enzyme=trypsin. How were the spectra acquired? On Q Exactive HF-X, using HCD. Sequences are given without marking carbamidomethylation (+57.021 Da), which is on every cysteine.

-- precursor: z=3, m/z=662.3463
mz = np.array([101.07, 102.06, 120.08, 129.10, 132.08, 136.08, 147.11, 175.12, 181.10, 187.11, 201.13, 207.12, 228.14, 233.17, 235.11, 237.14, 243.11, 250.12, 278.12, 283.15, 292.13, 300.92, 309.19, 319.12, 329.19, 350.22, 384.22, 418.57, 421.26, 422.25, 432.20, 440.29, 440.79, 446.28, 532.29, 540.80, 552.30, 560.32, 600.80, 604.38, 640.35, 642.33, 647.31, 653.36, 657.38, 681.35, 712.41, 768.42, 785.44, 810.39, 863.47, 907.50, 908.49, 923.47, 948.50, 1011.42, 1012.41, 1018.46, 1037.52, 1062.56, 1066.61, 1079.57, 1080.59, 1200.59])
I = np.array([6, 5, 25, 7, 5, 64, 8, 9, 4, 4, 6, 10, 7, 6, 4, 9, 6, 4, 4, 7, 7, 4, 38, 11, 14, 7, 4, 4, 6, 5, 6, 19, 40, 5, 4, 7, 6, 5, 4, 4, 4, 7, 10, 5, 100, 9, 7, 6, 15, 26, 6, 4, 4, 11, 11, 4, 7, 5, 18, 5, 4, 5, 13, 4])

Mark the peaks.
y1 +R 175.12
y4 +SLA 446.28
y5 +N 560.32
y6 +P 657.38
y6++ 329.19
y7 +Q 785.44
y8 +Y 948.50
y9 +N 1062.56
b2 +VH 237.14
b3 +L 350.22
b4 +A 421.26
b5 +M 552.30
b6 +E 681.35
b7 +E 810.39
b8 +L 923.47
b9 +N 1037.52
b10 +Y 1200.59
b10++ 600.80
y6-NH3 640.35
y7-NH3 768.42
y7-H2O++ 384.22
int. SL 201.13
int. LN 228.14
int. NY-CO 250.12
int. NY 278.12
int. YQ 292.13
Q immonium 101.07
E immonium 102.06
Y immonium 136.08

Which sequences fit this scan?
#1 VHLAMEELNYQPNSLAR (confidence 0.99)

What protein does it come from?
LacI family transcriptional regulator (CKN69_04535, A0A2R8A402, Carnobacterium divergens), residues 37 to 53 (shared; other genes: 1).

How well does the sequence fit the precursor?
The theoretical m/z is 662.3352, which gives an error of +16.8 ppm.

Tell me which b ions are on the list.
b2, b3, b4, b5, b6, b7, b8, b9 and b10.